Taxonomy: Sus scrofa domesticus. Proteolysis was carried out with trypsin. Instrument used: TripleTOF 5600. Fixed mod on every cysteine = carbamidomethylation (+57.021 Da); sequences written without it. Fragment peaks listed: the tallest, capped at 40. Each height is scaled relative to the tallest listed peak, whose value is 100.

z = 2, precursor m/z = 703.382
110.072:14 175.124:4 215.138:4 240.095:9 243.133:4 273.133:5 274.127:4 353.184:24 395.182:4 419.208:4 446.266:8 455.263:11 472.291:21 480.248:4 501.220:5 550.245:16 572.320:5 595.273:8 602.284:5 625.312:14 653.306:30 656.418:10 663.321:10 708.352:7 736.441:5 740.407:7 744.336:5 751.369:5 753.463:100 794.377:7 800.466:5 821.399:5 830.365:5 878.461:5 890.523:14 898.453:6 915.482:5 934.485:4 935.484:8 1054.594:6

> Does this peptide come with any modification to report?
Yes, it is modified: cyclisation to pyroglutamate on the N-terminus.

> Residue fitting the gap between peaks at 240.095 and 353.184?
The gap is 113.089, which matches leucine or isoleucine (L/I), residue mass 113.084.

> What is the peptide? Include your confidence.
[-17.0265]-QQLYHPALPSLR
Match confidence: near certain
Not ruled out: none in contention

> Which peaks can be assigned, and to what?
H immonium (110.072), b2 (240.095), b3 (353.184), y4-NH3 (455.263), y4 (472.291), a5 (625.312), b5 (653.306), y6 (656.418), y7-NH3 (736.441), y7 (753.463), b7 (821.399), y8 (890.523), b8 (934.485)

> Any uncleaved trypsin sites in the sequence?
Missed sites: 0.

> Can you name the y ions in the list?
y4, y6, y7 and y8.